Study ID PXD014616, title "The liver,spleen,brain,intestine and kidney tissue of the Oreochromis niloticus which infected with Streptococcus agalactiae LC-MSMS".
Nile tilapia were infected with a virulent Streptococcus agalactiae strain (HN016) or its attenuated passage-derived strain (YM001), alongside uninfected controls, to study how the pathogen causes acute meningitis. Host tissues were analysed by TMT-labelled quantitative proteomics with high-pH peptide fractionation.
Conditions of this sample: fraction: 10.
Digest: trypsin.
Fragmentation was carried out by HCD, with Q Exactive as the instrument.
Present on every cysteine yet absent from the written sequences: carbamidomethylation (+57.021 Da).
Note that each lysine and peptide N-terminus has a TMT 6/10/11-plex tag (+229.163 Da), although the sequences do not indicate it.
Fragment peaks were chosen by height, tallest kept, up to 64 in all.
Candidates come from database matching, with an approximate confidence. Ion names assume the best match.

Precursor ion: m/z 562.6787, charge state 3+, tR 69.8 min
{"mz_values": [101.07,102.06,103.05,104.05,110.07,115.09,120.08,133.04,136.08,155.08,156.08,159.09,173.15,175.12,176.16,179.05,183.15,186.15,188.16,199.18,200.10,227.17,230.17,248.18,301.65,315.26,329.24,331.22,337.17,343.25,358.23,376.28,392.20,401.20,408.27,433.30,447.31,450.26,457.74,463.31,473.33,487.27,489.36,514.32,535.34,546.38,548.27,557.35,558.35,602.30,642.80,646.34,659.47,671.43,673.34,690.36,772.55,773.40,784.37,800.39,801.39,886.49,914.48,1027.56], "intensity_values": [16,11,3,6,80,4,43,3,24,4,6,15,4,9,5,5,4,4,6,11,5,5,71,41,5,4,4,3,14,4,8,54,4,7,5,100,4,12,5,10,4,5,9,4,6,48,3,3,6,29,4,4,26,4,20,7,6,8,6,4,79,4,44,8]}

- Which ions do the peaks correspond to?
  101.07 is imm(Q) | 102.06 is imm(E) | 199.18 is int. LI-CO | 200.10 is int. AQ | 227.17 is int. LI | 230.17 is tag ion | 358.23 is b1 | 376.28 is y1 | 433.30 is y2 | 487.27 is b2 | 546.38 is y3 | 602.30 is b3 | 659.47 is y4 | 673.34 is b4 | 772.55 is y5 | 773.40 is a5 | 784.37 is b5-NH3 | 801.39 is b5 | 914.48 is b6 | 1027.56 is b7

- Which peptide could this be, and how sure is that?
  QEDAQLILLGK
Chance of being right: 0.99

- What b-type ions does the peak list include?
  b1, b2, b3, b4, b5, b6 and b7.

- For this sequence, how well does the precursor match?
  From the calculated m/z, 562.6782, an error of +0.8 ppm follows.